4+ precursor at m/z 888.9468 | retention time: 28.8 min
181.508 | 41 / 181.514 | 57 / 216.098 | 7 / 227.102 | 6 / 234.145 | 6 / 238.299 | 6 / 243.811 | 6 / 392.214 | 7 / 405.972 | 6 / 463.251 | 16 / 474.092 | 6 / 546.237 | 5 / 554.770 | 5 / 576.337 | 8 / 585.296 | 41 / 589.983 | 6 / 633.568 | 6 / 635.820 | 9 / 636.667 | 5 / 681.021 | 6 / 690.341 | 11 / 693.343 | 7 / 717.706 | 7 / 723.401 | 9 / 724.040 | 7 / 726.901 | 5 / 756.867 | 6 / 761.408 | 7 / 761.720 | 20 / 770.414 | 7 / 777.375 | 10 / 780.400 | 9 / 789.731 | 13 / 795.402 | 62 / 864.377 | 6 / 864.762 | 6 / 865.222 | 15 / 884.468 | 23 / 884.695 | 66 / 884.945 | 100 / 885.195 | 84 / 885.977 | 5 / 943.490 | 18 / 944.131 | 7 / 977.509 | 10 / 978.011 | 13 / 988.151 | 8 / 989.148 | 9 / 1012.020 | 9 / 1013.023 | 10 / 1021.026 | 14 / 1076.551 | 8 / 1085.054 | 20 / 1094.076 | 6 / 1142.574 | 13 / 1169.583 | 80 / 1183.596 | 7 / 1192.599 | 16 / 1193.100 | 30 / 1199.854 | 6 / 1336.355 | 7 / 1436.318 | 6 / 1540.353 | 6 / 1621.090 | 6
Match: VPIVC[+57.0215]HGHSRPIVSIDWSQNTPEGYFLASASK 0.90
Modifications: carbamidomethylation on C5; Mass error: -1.1 ppm; Bonds covered: 14 of 31; From protein: Serine-threonine kinase receptor-associated protein (CHLRE_06g302750v5, A8INH7); Observed mass: 3551.758 Da; Residues whose order the peaks leave open: V1-V13, I15-D16, P22-E23, G24-Y25, S29-A30, S31-K32
Annotated peaks: 234.145 y2, 392.214 y4, 463.251 y5, 576.337 y6, 723.401 y7, 943.490 y9, 1169.583 y11, 585.296 y11²⁺, 635.820 y12²⁺, 756.867 y14²⁺, 726.901 b13²⁺, 770.414 b14²⁺, 884.468 b16²⁺, 589.983 b16³⁺, 977.509 b17²⁺, 1021.026 b18²⁺, 681.021 b18³⁺, 1085.054 b19²⁺, 761.720 b20³⁺, 1192.599 b21²⁺, 795.402 b21³⁺, 944.131 b25³⁺, 761.408 b14-H2O²⁺, 1012.020 b18-H2O²⁺, 1076.551 b19-NH3²⁺, 1183.596 b21-H2O²⁺, 884.695 prec-NH3⁴⁺, 216.098 int(SQ), 227.102 int(PE), 884.945 prec-NH3⁴⁺ isotope, 885.195 prec-NH3⁴⁺ 2nd isotope, 978.011 b17²⁺ isotope, 1193.100 b21²⁺ isotope

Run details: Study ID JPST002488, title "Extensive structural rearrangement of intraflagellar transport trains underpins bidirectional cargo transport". Sampled organism(s): Chlamydomonas reinhardtii. Sample conditions: strain: CC-4422 (dhc1b-3, mt+); genotype: dhc1b-3 temperature-sensitive dynein-2 heavy chain mutant; material: cilia; treatment: 34 °C for 10 hours, in situ DSSO cross-linking; medium: Tris-acetate-phosphate (TAP); extract: DSSO cross-linked peptides, size exclusion chromatography fraction; fraction: SEC A4. Enzyme used for proteolysis: trypsin. Data acquired on Orbitrap Eclipse.